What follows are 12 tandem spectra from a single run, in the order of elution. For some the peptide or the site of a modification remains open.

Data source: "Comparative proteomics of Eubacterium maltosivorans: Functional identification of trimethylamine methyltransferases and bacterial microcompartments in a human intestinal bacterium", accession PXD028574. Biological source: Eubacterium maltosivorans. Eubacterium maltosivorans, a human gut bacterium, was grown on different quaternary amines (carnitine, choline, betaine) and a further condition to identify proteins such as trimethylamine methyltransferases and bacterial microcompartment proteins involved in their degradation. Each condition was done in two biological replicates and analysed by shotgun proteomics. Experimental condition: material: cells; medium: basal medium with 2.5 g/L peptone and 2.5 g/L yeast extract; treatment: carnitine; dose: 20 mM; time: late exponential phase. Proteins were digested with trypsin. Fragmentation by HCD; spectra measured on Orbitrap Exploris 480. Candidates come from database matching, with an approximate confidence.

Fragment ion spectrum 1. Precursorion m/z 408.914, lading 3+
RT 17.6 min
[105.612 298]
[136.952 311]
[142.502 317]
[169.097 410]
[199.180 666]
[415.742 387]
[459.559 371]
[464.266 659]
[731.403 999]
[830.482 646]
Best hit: LLAPVAIDEKR [probable]
Modified residues: none; Elemental formula: C55H97N15O16; Calculated monoisotopic mass: 1223.7238 Da; Share of listed intensity explained: 74%; Cleavages seen: 3 of 10; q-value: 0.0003; Species: Eubacterium maltosivorans
Fragment assignments:
169.10 → internal-AP
199.18 → a2
415.74 → y7²⁺
464.27 → y8²⁺
731.40 → y6
830.48 → y7

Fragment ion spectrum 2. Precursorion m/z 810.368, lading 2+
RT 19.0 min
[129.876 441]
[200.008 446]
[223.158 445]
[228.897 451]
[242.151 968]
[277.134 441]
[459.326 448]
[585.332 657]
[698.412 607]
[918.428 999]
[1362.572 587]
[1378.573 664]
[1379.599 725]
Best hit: IQQNSMEEVEDAAR [possible]
Fragment assignments:
242.15 → b2
918.43 → y8
1378.57 → y12

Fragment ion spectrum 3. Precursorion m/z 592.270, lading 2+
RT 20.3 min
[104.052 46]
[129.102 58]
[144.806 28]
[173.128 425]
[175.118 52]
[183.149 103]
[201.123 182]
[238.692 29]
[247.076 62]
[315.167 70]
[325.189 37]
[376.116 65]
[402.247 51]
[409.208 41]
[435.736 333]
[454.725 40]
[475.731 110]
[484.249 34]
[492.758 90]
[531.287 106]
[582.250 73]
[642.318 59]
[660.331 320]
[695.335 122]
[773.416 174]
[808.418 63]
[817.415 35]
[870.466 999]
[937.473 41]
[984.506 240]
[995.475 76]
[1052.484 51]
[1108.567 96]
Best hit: MDEIIEYDR [probable]
Modified residues: none; Elemental formula: C50H78N12O19S; Calculated monoisotopic mass: 1182.5227 Da; Share of listed intensity explained: 12%; Cleavages seen: 6 of 8; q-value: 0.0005; Species: Eubacterium maltosivorans
Fragment assignments:
104.05 → Imm-M
175.12 → y1
247.08 → b2
376.12 → b3
582.25 → y4
695.34 → y5
808.42 → y6
1052.48 → y8
Probable co-eluting peptide: SLNPIEENIR (2+), giving b2 201.12, b3 315.17, y3 402.25, y4 531.29, y5 660.33, y6 773.42, y7 870.47, y8 984.51

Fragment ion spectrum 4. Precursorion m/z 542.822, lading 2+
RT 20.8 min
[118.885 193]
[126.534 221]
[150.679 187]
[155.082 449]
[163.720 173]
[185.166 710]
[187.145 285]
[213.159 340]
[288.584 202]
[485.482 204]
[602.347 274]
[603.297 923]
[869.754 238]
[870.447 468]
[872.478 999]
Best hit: IVGNVLDGVAK [possible]
Fragment assignments:
185.17 → a2
213.16 → b2
602.35 → y6
872.48 → y9

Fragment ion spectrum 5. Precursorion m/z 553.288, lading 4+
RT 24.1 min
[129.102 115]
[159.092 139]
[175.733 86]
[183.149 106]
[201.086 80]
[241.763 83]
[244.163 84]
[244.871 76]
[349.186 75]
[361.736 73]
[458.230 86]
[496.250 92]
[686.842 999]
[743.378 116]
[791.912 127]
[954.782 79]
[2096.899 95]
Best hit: QIAEWPLPERPKDEYNPK [possible]
Fragment assignments:
129.10 → y1-H2O
159.09 → Imm-W
201.09 → internal-AE
244.16 → y2
458.23 → y11³⁺
686.84 → y11²⁺
743.38 → y12²⁺
791.91 → y13²⁺

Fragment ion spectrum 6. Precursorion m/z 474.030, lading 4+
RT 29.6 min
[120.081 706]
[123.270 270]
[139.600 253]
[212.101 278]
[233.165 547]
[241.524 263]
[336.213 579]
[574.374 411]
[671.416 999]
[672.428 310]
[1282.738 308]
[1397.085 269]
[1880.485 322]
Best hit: FITPELHGTILPGITRK [possible]
Fragment assignments:
120.08 → Imm-F
233.17 → a2
336.21 → y6²⁺
574.37 → y5
671.42 → y6

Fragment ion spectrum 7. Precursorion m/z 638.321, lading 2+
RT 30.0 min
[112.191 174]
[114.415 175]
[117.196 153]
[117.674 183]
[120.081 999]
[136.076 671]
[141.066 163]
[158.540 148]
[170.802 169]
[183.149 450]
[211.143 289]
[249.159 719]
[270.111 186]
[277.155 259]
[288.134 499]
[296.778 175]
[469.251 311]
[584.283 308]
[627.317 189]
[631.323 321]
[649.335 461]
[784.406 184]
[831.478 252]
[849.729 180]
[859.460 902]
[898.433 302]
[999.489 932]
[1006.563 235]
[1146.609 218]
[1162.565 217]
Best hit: LYTNTVDFFR [confident]
Modified residues: none; Elemental formula: C60H86N14O17; Calculated monoisotopic mass: 1274.6295 Da; Share of listed intensity explained: 47%; Cleavages seen: 6 of 9; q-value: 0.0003; Species: Eubacterium maltosivorans
Fragment assignments:
120.08 → Imm-F
136.08 → Imm-Y
249.16 → a2
277.16 → b2
469.25 → y3
584.28 → y4
784.41 → y6
898.43 → y7
999.49 → y8
1162.57 → y9

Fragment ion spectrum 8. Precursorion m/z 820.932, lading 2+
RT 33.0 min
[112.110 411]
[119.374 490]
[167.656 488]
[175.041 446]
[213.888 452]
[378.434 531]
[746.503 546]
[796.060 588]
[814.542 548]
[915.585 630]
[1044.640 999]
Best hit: GFDNYELSTQILIK [possible]
Fragment assignments:
915.59 → y8
1044.64 → y9

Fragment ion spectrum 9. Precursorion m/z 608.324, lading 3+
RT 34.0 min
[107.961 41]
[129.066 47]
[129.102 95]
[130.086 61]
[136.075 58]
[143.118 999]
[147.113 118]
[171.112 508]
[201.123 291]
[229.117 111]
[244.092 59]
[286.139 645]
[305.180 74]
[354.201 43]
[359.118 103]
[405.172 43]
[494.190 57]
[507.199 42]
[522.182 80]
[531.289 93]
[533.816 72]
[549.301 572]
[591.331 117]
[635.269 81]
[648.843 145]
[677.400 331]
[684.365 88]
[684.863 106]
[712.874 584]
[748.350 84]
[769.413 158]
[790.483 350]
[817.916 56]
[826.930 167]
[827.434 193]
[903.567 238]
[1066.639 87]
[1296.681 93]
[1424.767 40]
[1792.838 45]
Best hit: GLDLGADDYLIKPFSAK [confident]
Modified residues: none; Elemental formula: C84H131N19O26; Calculated monoisotopic mass: 1821.9513 Da; Share of listed intensity explained: 92%; Cleavages seen: 13 of 16; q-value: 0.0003; Species: Eubacterium maltosivorans
Fragment assignments:
129.07 → internal-GA
129.10 → y1-H2O
130.09 → y1-NH3
136.08 → Imm-Y
143.12 → a2
147.11 → y1
171.11 → b2
201.12 → y2-NH3
229.12 → internal-LD
244.09 → internal-GAD
286.14 → b3
305.18 → y3
359.12 → internal-GADD
531.29 → y5-H2O
533.82 → y9²⁺
549.30 → y5
591.33 → y10²⁺
648.84 → y11²⁺
677.40 → y6
684.37 → y12²⁺
684.86 → y12²⁺ isotope
712.87 → y13²⁺
769.41 → y14²⁺
790.48 → y7
817.92 → y15-H2O²⁺
826.93 → y15²⁺
827.43 → y15²⁺ isotope
903.57 → y8
1066.64 → y9
1296.68 → y11

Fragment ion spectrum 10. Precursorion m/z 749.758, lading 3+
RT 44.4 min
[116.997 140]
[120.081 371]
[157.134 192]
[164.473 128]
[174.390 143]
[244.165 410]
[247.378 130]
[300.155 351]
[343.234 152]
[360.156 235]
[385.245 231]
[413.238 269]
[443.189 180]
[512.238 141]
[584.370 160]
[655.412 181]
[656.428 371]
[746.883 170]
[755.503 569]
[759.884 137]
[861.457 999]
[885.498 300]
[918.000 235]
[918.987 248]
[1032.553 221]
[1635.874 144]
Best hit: KTLSLLVPFDTFTEAAAVVPK [probable]
Modified residues: none; Elemental formula: C106H171N23O30; Calculated monoisotopic mass: 2246.2562 Da; Share of listed intensity explained: 50%; Cleavages seen: 8 of 20; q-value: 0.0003; Species: Eubacterium maltosivorans
Fragment assignments:
120.08 → Imm-F
244.17 → y2
343.23 → b3
360.16 → internal-PFD
413.24 → b4-NH3
584.37 → y6
655.41 → y7
656.43 → b6
746.88 → y14²⁺
755.50 → b7
885.50 → y9
1032.55 → y10

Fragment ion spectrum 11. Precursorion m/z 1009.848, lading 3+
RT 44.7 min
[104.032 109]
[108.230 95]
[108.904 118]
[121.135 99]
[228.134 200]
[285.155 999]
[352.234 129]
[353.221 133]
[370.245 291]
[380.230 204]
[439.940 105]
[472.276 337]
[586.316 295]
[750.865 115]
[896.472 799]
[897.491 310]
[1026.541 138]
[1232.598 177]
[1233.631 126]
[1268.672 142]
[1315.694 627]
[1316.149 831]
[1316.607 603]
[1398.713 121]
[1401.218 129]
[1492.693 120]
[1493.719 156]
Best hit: LNGLPDLEILDHDAIMEIEPNVNPEVK [possible]
Fragment assignments:
228.13 → b2
285.16 → b3
380.23 → b4-H2O
472.28 → y4
586.32 → y5
896.47 → y8

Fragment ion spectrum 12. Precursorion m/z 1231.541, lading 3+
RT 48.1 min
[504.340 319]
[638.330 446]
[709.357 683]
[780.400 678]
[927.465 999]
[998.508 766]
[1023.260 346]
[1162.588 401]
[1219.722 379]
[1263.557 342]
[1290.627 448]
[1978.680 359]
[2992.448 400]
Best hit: KYEQIQESEQQAESFMMEDAEYAFAAYGTAAR [possible]
Fragment assignments:
638.33 → y6
709.36 → y7
780.40 → y8
927.47 → y9
998.51 → y10
1290.63 → y12